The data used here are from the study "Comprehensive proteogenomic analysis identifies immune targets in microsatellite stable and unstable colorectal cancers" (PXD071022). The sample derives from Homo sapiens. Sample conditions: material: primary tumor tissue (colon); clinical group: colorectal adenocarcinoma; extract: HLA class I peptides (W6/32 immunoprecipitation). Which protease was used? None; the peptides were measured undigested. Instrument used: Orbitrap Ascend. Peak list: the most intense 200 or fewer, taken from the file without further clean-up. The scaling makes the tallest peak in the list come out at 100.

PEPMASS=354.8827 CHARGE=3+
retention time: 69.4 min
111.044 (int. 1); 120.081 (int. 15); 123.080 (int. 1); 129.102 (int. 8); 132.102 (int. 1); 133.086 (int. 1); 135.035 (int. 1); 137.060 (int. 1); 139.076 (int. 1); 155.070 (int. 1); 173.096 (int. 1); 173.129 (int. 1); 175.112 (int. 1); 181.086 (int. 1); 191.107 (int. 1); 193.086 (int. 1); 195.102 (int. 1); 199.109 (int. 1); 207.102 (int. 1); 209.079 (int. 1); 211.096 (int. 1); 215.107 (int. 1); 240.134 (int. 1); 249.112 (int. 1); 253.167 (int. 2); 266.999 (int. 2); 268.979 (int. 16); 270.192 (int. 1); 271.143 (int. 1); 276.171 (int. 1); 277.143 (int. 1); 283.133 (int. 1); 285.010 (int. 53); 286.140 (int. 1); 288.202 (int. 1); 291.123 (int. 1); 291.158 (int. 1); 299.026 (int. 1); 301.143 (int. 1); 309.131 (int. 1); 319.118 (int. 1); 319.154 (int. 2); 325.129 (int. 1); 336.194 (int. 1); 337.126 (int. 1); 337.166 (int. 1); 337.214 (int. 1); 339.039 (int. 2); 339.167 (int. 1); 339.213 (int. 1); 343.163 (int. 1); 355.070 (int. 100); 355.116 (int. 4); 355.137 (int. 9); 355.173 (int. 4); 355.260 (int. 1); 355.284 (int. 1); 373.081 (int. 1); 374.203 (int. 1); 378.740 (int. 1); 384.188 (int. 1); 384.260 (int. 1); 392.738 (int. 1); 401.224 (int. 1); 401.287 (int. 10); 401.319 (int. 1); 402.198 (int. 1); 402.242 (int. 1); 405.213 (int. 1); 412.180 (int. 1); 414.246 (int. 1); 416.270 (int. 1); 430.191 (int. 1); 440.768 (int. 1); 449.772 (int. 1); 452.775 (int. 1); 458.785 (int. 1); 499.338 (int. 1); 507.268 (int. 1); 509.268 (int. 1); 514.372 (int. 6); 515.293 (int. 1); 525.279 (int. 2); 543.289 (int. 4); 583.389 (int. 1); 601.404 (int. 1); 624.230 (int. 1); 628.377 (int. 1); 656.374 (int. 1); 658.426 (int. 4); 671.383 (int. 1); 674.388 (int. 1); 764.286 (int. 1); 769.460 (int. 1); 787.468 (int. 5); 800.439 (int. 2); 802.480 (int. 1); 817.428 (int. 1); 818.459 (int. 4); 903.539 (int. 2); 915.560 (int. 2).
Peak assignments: y1 132.102 | y3 401.287 | y4 514.372 | y5 601.404 | y6 658.426 | y7 787.468 | y8 915.560 | b2 276.171 | b3 405.213 | b7 818.459 | y3-NH3 384.260 | y5-H2O 583.389 | y7-H2O 769.460 | y8-NH3++ 449.772 | b7-H2O 800.439 | internal KEGS 402.198 | internal GSLR 414.246 | imm. F 120.081
Proposed peptides:
#1 FKEGSLRII [0.99]
Molecular formula: C49H83N13O13
Theoretical neutral mass: 1061.6233 Da
Explained intensity: 18%
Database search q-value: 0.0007
Source protein: DNA damage-binding protein 1 (DDB1, Q16531)
Neutral mass: 1061.626 Da